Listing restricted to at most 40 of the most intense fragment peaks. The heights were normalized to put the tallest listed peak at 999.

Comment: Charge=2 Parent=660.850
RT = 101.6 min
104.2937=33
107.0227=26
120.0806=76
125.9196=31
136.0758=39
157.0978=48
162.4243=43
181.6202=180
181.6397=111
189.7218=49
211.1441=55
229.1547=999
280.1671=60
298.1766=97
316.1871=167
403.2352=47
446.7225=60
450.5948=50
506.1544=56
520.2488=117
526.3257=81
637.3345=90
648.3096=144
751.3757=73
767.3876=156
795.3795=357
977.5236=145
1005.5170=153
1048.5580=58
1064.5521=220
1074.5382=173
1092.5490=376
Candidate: TRFDQFPLSPL (0.99)
Formula: C62H93N15O17 | Share of listed intensity explained: 77% | Measured neutral mass: 1319.685 Da | Stretches of unproven order: T1-D4, P10-L11
Peak identities: y2 at 229.1547, y3 at 316.1871, y5 at 526.3257, b4 at 520.2488, b5 at 648.3096, b6 at 795.3795, b7 2+ at 446.7225, b8 at 1005.5170, b9 at 1092.5490, y2-H2O at 211.1441, y3-H2O at 298.1766, b9-H2O at 1074.5382, a6 at 767.3876, a8 at 977.5236, a9 at 1064.5521, immonium F at 120.0806

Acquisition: The sample was taken from Arabidopsis thaliana. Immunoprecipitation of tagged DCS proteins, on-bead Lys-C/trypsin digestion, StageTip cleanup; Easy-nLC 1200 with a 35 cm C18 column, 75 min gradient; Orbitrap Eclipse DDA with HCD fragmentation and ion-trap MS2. Sample conditions: genotype: DCS1 overexpression (YFP tag); treatment: immunoprecipitation bait DCS1 (YFP tag). For digestion, trypsin was used. The spectra were recorded with HCD fragmentation.